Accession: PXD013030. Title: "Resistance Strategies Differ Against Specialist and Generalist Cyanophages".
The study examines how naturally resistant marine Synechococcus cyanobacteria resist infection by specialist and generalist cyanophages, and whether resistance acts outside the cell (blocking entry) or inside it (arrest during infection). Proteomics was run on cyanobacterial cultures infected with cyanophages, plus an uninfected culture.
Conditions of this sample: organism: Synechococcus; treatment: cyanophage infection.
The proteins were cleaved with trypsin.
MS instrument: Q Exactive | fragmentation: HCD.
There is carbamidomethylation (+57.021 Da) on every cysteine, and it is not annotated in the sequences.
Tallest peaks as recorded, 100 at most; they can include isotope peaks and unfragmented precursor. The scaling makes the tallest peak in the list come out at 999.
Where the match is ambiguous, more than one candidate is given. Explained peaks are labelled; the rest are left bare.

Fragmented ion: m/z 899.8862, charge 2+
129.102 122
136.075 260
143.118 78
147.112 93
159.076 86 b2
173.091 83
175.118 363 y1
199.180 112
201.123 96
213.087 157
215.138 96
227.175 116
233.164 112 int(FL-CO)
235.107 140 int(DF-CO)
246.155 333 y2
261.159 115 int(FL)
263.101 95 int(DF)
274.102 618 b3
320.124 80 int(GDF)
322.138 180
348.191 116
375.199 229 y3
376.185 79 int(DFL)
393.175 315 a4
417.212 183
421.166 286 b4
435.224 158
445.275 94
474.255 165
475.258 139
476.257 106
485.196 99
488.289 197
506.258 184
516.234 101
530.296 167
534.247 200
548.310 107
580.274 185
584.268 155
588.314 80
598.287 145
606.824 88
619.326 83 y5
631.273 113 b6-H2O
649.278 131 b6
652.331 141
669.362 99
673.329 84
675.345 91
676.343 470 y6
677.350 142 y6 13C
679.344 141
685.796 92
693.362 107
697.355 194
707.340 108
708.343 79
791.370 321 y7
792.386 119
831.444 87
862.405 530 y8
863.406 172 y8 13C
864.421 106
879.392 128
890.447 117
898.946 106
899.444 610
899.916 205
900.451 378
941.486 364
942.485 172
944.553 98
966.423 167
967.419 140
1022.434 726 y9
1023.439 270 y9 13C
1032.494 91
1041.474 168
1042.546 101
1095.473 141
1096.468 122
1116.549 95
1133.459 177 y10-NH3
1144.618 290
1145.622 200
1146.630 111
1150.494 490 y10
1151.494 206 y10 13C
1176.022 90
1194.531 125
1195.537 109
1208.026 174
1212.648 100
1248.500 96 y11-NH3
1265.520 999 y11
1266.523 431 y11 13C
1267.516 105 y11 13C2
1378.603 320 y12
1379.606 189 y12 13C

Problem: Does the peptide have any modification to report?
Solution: No.

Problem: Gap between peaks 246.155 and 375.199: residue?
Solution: The residue mass of glutamate (E) is 129.043, which matches the gap of 129.044.

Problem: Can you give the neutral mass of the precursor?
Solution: That works out to 1797.758 Da: (m/z − 1.00728) × 2.

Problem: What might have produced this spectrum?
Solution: TGDFLDQCADGMLEAR
Confidence: 99%
Not ruled out: none in contention